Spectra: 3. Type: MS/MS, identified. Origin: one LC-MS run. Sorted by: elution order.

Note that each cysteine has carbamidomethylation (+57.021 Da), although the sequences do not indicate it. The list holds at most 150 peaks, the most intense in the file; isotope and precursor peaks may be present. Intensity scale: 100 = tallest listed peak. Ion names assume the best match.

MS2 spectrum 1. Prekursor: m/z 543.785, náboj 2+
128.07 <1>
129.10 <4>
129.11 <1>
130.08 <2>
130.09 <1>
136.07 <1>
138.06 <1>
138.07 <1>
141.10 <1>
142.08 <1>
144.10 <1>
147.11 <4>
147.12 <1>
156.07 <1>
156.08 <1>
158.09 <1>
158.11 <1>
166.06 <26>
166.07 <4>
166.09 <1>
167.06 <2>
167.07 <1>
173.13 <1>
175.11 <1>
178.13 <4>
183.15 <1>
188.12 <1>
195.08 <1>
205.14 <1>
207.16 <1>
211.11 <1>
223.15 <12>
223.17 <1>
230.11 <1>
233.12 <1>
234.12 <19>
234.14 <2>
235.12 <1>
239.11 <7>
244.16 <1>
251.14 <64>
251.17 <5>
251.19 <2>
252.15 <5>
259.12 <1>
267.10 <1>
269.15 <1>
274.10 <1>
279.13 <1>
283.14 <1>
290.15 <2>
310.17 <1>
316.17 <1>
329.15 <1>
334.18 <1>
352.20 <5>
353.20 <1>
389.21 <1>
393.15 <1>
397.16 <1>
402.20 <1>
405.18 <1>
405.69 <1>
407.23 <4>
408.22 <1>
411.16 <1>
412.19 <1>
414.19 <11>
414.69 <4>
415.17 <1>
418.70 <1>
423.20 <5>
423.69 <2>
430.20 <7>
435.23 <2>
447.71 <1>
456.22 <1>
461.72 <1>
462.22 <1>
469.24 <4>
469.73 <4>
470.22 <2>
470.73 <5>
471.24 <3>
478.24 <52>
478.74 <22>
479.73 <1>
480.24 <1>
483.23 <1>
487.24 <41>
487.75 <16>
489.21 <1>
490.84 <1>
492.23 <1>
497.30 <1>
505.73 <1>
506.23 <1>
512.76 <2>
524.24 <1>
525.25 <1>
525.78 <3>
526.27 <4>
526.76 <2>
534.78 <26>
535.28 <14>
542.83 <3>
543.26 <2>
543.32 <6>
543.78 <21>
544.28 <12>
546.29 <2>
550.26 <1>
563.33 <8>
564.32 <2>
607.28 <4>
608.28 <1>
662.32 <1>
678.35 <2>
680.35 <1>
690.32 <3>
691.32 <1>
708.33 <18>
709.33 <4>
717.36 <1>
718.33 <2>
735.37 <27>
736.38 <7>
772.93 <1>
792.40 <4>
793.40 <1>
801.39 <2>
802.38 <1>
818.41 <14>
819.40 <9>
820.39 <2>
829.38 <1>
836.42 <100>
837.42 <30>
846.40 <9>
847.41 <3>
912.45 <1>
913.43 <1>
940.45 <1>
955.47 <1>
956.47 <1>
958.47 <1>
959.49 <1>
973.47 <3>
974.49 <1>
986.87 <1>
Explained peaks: 310.17 (y2+), 329.15 (internal-GDR), 334.18 (b3-H2O+), 352.20 (b3+), 407.23 (y3+), 430.20 (internal-TGDR), 462.22 (b8-NH3++), 470.73 (b8++), 471.24 (b8++ M+1), 478.24 (y8-H2O++), 478.74 (y8-H2O++ M+1), 487.24 (y8++), 487.75 (y8++ M+1), 506.23 (b5-H2O+), 524.24 (b5+), 525.25 (b5+ M+1), 534.78 (p-H2O++), 535.28 (p-H2O++ M+1), 543.78 (p++), 544.28 (p++ M+1), 563.33 (y4+), 680.35 (b6+), 717.36 (y6-H2O+), 735.37 (y6+), 736.38 (y6+ M+1), 818.41 (y7-H2O+), 836.42 (y7+), 837.42 (y7+ M+1), 940.45 (b8+), 955.47 (y8-H2O+), 956.47 (y8-H2O+ M+1), 973.47 (y8+)
Putative IDs: {"IHTGDRPYK": "99%"}
Precursor neutral mass: 1085.555 Da; Residues whose order the peaks leave open: G4-D5

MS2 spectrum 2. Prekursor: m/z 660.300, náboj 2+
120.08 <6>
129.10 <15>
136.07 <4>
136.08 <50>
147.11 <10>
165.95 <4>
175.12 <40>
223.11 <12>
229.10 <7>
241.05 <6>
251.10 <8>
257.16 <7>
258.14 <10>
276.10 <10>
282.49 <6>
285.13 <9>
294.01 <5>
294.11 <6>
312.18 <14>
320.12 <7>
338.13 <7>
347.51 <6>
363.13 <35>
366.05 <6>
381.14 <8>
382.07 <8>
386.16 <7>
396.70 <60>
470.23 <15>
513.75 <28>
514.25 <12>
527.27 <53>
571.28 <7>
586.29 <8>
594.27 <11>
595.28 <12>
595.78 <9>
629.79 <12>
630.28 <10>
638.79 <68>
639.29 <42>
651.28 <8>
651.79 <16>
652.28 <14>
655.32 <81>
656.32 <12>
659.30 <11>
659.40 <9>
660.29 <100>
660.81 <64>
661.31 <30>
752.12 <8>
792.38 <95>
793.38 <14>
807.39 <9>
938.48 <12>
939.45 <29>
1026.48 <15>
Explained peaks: 120.08 (imm F), 136.08 (imm Y), 175.12 (y1+), 223.11 (internal-YS-CO), 251.10 (internal-YS), 276.10 (b2-H2O+), 285.13 (internal-FH), 294.11 (b2+), 312.18 (y2+), 363.13 (b3-H2O+), 381.14 (b3+), 396.70 (y6++), 470.23 (y7++), 513.75 (y8++), 514.25 (y8++ M+1), 527.27 (y4+), 595.28 (y9++), 595.78 (y9++ M+1), 655.32 (y5+), 656.32 (y5+ M+1), 660.29 (p++), 792.38 (y6+), 939.45 (y7+), 1026.48 (y8+)
Putative IDs: {"[Carbamyl]-SYSFHQSQHR": "90%"}
Precursor neutral mass: 1318.585 Da; Residues whose order the peaks leave open: S7-Q8

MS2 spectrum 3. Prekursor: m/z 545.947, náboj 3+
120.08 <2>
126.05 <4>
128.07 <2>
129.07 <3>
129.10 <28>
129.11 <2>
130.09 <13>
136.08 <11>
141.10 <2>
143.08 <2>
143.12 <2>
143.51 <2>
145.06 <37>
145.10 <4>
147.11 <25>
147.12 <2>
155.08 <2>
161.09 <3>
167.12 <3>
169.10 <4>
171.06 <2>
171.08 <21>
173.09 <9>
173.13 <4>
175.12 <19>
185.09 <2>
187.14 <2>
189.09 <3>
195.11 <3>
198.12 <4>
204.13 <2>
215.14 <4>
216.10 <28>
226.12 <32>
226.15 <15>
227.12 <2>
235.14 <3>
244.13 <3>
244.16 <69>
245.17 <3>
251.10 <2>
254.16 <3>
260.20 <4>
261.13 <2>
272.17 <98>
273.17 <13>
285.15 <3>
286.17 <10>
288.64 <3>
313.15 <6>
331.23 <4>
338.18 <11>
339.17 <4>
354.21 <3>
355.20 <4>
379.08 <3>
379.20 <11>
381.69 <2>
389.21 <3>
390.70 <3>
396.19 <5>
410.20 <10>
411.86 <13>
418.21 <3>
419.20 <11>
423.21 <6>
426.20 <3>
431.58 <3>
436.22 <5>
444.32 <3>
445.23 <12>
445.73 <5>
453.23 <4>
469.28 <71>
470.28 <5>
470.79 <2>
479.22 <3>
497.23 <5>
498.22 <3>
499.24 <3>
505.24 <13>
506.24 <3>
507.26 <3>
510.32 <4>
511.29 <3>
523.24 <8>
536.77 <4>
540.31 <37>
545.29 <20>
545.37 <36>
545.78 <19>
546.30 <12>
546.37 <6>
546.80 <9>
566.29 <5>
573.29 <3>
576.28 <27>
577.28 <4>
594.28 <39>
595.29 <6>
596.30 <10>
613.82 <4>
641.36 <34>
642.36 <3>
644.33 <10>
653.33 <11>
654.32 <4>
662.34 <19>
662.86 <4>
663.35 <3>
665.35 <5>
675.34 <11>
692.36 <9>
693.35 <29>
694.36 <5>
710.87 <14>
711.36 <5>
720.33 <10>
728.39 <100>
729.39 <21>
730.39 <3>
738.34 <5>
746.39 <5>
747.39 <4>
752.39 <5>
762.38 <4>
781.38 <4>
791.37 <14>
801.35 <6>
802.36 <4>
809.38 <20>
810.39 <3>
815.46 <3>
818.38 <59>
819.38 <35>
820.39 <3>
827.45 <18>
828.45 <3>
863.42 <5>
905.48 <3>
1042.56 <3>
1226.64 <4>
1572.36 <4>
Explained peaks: 129.07 (internal-GA), 129.10 (y1-H2O+), 130.09 (y1-NH3+), 141.10 (internal-AP-CO), 145.06 (b2+), 145.10 (internal-TA-CO), 147.11 (y1+), 155.08 (internal-TA-H2O), 161.09 (internal-ST-CO), 167.12 (internal-PP-CO), 169.10 (internal-AP), 171.08 (internal-ST-H2O), 173.09 (internal-TA), 185.09 (internal-PS), 189.09 (internal-ST), 195.11 (internal-PP), 198.12 (internal-PQ-CO), 216.10 (b3+), 226.12 (internal-PQ), 226.15 (y2-H2O+), 227.12 (internal-PQ M+1), 235.14 (y4++), 244.16 (y2+), 245.17 (y2+ M+1), 285.15 (a4+), 313.15 (b4+), 339.17 (internal-PPSG), 354.21 (y3-H2O+), 355.20 (y3-NH3+), 410.20 (b5+), 426.20 (internal-PPSGS), 436.22 (internal-PPPSG), 469.28 (y4+), 470.28 (y4+ M+1), 497.23 (internal-PPSGSA), 507.26 (b6+), 540.31 (y5+), 566.29 (a7+), 576.28 (b7-H2O+), 577.28 (b7-H2O+ M+1), 594.28 (b7+), 595.29 (b7+ M+1), 613.82 (y13++), 641.36 (y6+), 642.36 (y6+ M+1), 653.33 (y14-H2O++), 662.34 (y14++), 710.87 (y15++), 720.33 (b9-H2O+), 728.39 (y7+), 729.39 (y7+ M+1), 730.39 (y7+ M+2), 738.34 (b9+), 746.39 (y16++), 781.38 (a10+), 791.37 (b10-H2O+), 809.38 (b10+), 810.39 (b10+ M+1), 827.45 (y8+), 1042.56 (y11+), 1226.64 (y13+)
Putative IDs: {"SGAPPPSGSAVSTAPQPK": "99%"}
Precursor neutral mass: 1634.819 Da; Residues whose order the peaks leave open: S1-G2, G8-S9, P15-Q16

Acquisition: Sample from Homo sapiens. The sample: run type: fraction series; strain: HEK293; material: cells; dose: 1 mg peptide; fraction: 06. The enzyme used for digestion was trypsin. Tandem mass spectra were obtained by HCD.